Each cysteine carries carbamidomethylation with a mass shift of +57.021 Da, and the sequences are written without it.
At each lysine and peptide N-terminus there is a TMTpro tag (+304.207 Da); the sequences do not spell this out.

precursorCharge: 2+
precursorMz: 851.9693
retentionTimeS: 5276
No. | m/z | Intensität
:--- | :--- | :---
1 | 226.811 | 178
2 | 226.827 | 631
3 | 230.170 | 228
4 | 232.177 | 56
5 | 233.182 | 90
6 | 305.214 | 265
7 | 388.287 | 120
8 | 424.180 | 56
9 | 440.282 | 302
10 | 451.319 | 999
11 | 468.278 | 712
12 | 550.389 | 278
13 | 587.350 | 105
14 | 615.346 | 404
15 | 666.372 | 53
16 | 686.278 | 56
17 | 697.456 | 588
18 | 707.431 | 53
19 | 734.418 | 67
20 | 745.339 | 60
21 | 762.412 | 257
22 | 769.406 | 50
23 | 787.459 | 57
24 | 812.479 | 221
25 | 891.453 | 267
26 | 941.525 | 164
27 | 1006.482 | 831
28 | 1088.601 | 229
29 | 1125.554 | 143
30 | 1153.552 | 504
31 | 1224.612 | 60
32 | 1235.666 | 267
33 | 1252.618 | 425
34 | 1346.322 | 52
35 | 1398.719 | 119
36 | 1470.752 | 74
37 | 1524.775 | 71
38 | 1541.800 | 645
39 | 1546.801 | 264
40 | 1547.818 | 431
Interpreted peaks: 451.319 is y1 +K, 550.389 is y2 +V, 697.456 is y3 +F, 812.479 is y4 +D, 941.525 is y5 +E, 1088.601 is y6 +F, 1235.666 is y7 +F, 468.278 is b1 +Y, 615.346 is b2 +F, 762.412 is b3 +F, 891.453 is b4 +E, 1006.482 is b5 +D, 1153.552 is b6 +F, 1252.618 is b7 +V, 440.282 is a1, 587.350 is a2, 734.418 is a3, 1125.554 is a6, 305.214 is cleaved tag
Possible peptides:
  YFFEDFVK	confident, 99%
Elemental formula: C72[13C]14H121N11[15N]4O20 | Precursor error: -1.3 ppm | Explained intensity: 67% | Bond coverage: 7 of 7 | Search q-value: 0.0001 | Protein match: Putative hydrolase (Bd3462, Q6MHS7) | Measured neutral mass: 1701.924 Da | Order not shown by the fragments: none

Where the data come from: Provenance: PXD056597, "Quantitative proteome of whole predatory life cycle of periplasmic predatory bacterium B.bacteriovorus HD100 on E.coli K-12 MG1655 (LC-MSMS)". The origin of the sample is Bdellovibrio bacteriovorus HD100. The digesting enzyme was trypsin. These spectra were measured on Orbitrap Fusion Lumos.